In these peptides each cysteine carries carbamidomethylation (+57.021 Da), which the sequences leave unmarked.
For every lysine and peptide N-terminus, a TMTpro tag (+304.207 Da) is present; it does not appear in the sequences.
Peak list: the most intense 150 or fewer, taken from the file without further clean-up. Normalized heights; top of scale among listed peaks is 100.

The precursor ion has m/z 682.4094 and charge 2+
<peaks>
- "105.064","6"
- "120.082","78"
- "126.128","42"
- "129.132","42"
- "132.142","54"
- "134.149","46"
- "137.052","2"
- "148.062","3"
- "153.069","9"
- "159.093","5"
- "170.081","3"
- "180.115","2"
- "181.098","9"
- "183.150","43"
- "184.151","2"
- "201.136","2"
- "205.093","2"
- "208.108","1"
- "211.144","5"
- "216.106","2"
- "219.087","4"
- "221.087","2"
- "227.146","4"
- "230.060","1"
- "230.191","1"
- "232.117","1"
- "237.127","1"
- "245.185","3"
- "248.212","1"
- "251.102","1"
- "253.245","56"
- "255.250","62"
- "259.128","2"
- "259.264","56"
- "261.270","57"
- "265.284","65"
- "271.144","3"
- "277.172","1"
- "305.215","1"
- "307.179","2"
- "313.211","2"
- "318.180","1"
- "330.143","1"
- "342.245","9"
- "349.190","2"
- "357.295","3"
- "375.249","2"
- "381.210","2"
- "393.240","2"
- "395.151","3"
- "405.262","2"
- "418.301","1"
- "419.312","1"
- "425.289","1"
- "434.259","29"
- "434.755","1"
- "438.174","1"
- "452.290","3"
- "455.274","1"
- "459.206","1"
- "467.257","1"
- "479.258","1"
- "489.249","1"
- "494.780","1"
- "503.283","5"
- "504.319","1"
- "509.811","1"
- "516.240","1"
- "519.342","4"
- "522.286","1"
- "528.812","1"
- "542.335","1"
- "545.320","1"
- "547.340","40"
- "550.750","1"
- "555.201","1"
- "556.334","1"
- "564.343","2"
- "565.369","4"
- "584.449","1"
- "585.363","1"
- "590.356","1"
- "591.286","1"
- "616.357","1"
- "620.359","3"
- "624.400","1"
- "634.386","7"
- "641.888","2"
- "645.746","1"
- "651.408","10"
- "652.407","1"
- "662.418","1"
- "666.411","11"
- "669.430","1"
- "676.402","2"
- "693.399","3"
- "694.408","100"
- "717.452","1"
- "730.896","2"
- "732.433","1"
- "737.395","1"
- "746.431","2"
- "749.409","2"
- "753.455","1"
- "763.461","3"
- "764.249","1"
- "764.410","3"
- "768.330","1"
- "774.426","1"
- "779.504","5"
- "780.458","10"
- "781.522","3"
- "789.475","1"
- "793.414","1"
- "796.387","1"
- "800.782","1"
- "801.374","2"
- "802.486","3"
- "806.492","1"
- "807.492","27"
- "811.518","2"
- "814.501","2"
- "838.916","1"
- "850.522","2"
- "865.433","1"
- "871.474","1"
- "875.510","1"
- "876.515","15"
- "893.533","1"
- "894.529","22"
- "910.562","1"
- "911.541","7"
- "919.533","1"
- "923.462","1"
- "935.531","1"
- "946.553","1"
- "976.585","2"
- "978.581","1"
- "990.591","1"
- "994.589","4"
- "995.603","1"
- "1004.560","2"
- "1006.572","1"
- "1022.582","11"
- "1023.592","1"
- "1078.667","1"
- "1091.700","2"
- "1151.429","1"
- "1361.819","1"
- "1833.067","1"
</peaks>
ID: EIFLSQPIL [very high, 99%]
Modified residues: only the fixed ones
Molecular formula: C59[13C]7H107N11[15N]2O17
Theoretical neutral mass: 1362.8083 Da
Precursor error: -3.0 ppm
Cleavages seen: 7 of 8
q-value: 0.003
Measured neutral mass: 1362.804 Da
Order taken from the database: none
Assigned peaks:
| m/z | ion |
|---|---|
| 120.082 | imm F |
| 126.128 | reporter |
| 129.132 | reporter |
| 132.142 | reporter |
| 134.149 | reporter |
| 245.185 | y2 |
| 305.215 | whole tag |
| 434.259 | b1 |
| 519.342 | a2 |
| 547.340 | b2 |
| 666.411 | a3 |
| 676.402 | b3-H2O |
| 694.408 | b3 |
| 789.475 | b4-H2O |
| 807.492 | b4 |
| 876.515 | b5-H2O |
| 894.529 | b5 |
| 994.589 | a6 |
| 1022.582 | b6 |
| 1023.592 | b6 M+1 |

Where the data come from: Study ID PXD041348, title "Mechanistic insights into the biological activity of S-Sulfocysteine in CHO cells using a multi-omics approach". Organism: Cricetulus griseus. Experimental condition: run type: fraction series; strain: CHO-K1 GS; material: cells; extract: tryptic peptides, high pH reversed-phase fraction; fraction: fraction 3. Enzyme used for proteolysis: trypsin. Acquisition was done on timsTOF Pro.